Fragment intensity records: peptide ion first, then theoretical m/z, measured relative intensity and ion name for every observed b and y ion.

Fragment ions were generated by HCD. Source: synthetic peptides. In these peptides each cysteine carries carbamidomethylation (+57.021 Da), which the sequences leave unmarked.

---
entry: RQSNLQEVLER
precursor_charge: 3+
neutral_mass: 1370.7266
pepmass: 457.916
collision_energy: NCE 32
ms2:
- [175.119, 25, "y1"]
- [186.603, 1, "b3 2+"]
- [209.126, 1, "y3 2+"]
- [243.625, 5, "b4 2+"]
- [258.661, 1, "y4 2+"]
- [285.167, 10, "b2"]
- [300.167, 9, "b5 2+"]
- [304.162, 13, "y2"]
- [364.196, 1, "b6 2+"]
- [372.199, 7, "b3"]
- [417.246, 40, "y3"]
- [428.717, 2, "b7 2+"]
- [486.242, 100, "b4"]
- [516.314, 38, "y4"]
- [534.793, 3, "b9 2+"]
- [599.315, 32, "b10 2+"]
- [599.326, 32, "b5"]
- [645.357, 58, "y5"]
- [727.385, 10, "b6"]
- [773.415, 14, "y6"]
- [856.427, 8, "b7"]
- [886.499, 1, "y7"]
- [955.496, 1, "b8"]

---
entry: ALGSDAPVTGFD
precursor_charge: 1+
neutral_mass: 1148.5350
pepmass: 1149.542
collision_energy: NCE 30
ms2:
- [185.128, 4, "b2"]
- [281.113, 18, "y2"]
- [439.182, 27, "y4"]
- [444.209, 12, "b5"]
- [515.246, 20, "b6"]
- [538.251, 4, "y5"]
- [612.299, 8, "b7"]
- [635.304, 100, "y6"]
- [706.341, 12, "y7"]
- [711.367, 12, "b8"]
- [812.415, 5, "b9"]
- [869.436, 3, "b10"]

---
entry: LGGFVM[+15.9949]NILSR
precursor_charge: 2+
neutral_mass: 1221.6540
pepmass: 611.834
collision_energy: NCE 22
ms2:
- [171.113, 10, "b2"]
- [175.119, 14, "y1"]
- [228.134, 16, "b3"]
- [262.151, 74, "y2"]
- [375.202, 16, "y6 2+"]
- [375.203, 16, "b4"]
- [424.737, 19, "y7 2+"]
- [474.271, 30, "b5"]
- [488.319, 10, "y4"]
- [498.271, 27, "y8 2+"]
- [526.781, 68, "y9 2+"]
- [555.292, 62, "y10 2+"]
- [602.362, 47, "y5"]
- [621.307, 14, "b6"]
- [735.349, 7, "b7"]
- [749.397, 100, "y6"]
- [848.466, 95, "y7"]
- [961.518, 24, "b9"]
- [995.534, 6, "y8"]
- [1048.550, 2, "b10"]
- [1052.556, 12, "y9"]
- [1109.577, 15, "y10"]